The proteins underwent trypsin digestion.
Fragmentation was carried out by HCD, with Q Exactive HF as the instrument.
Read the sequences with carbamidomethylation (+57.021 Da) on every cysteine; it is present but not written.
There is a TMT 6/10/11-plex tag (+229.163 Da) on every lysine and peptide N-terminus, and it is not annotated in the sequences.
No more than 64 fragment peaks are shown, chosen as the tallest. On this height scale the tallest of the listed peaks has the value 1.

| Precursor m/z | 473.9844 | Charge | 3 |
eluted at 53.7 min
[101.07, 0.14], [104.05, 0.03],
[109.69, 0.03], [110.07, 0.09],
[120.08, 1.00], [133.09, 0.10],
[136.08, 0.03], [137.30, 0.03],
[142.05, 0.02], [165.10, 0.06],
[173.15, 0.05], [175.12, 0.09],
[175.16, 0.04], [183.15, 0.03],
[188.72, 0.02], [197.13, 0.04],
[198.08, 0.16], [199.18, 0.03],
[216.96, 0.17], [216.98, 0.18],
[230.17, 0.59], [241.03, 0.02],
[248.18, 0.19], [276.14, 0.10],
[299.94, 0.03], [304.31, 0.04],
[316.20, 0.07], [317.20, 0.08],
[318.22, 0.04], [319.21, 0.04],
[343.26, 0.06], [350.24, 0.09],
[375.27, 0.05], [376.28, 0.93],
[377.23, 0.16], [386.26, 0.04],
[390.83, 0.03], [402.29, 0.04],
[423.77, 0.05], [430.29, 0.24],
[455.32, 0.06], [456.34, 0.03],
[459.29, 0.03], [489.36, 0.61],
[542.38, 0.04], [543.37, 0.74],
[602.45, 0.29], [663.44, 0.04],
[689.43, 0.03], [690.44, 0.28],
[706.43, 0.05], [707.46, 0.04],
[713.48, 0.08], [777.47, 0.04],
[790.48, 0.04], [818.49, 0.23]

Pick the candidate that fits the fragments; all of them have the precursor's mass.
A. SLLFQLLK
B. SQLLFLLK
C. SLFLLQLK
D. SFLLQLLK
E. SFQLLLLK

A
Matched b and y ions stand at 8 for A, 5 for B, 5 for C, 6 for D and 5 for E.

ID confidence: 99%
Peaks accounted for: immonium Q 101.07, immonium F 120.08, tag ion 230.17, internal-FQ 276.14, b1 317.20, y1 376.28, a2 402.29, b2 430.29, y2 489.36, b3 543.37, y3 602.45, b4 690.44, y4-NH3 713.48, b5 818.49